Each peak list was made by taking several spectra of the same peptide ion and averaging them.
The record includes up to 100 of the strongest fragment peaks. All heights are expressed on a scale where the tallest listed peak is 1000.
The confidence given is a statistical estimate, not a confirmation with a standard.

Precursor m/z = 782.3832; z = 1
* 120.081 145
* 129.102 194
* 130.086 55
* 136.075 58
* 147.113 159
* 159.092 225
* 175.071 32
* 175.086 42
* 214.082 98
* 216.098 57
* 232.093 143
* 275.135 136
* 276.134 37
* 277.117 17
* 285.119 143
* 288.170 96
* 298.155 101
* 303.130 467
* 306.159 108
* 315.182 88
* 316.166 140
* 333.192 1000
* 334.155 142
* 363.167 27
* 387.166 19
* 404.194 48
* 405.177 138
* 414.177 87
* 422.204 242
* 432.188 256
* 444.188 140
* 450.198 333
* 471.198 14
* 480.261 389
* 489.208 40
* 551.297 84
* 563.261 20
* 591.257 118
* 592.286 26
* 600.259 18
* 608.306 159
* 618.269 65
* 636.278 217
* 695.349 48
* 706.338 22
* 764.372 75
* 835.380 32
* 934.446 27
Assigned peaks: y1 +K = 147.113, y2 +W = 333.192, y3 +F = 480.261, y4 +A = 551.297, y6 +SG = 695.349, b2 +SS = 175.071, b3 +G = 232.093, b4 +A = 303.130, b5 +F = 450.198, b6 +W = 636.278, y1-H2O = 129.102, y2-H2O = 315.182, b4-H2O = 285.119, b5-H2O = 432.188, b6-H2O = 618.269, a4 = 275.135, a5 = 422.204, precursor-H2O = 764.372, int. SGA = 216.098, int. GAF = 276.134, int. FW-CO = 306.159, int. FW = 334.155, int. SGAF = 363.167, immonium F = 120.081, immonium W = 159.092
Likeliest peptide: SSGAFWK, confident, 99%
Modifications: none
Formula: C37H51N9O10
Theoretical neutral mass: 781.3759 Da
Backbone bonds with an ion: 6 of 6
Protein's organism: Homo sapiens
Stretches of unproven order: none

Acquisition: Sample origin: Homo sapiens. Fragmented using HCD.